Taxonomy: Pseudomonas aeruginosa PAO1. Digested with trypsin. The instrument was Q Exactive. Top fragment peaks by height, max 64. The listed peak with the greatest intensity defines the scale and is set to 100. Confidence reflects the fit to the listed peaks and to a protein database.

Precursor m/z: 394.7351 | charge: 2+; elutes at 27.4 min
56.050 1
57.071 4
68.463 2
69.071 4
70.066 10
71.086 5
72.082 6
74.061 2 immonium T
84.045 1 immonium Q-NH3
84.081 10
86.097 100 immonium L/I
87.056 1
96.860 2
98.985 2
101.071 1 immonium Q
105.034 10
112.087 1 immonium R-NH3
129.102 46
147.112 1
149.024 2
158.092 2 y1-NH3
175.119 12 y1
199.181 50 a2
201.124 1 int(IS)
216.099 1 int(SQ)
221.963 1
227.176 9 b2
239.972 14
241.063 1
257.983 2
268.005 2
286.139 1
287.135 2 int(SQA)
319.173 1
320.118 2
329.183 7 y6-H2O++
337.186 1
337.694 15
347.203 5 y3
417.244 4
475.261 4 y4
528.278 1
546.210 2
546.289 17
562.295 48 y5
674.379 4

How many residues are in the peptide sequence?
The peptide is 7 residues long.

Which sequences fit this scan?
  IISQATR: 85%

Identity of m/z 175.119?
The peak at m/z 175.119 comes from y1, that is, the last residue (R), charge 1+.

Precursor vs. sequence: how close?
Calculated m/z: 394.7349; error: +0.6 ppm.

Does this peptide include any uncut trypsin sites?
No site was missed.